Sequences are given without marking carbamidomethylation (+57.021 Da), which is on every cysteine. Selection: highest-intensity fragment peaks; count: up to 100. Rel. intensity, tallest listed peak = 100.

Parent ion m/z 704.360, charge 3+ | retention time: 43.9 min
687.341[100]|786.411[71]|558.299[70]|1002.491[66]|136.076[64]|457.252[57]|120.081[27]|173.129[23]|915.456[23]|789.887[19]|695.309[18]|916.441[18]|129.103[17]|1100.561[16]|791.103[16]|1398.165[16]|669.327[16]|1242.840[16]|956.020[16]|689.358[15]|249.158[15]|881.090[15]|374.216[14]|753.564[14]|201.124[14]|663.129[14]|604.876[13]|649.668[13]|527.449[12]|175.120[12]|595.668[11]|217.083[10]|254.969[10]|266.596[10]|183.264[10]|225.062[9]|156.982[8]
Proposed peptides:
1. (+43.01)-SRFQGTLYLSEVETPNAR | fairly high, 90%
Mods: carbamylation on the N-terminus
Molecular formula: C91H143N27O31
Calculated mass: 2110.0443 Da
Explained intensity: 62%
Backbone bonds with an ion: 7 of 17
Protein's organism: Homo sapiens
Residues whose order the peaks leave open: S1-L9, P15-A17
Peak labels:
120.081 → imm(F)
136.076 → imm(Y)
173.129 → LS-CO internal
175.120 → y1
201.124 → LS internal
217.083 → SE internal
457.252 → y4
558.299 → y5
669.327 → y6-H2O
687.341 → y6
786.411 → y7
915.456 → y8
1002.491 → y9

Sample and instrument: The sample material stems from Homo sapiens. Peptides were fragmented with HCD.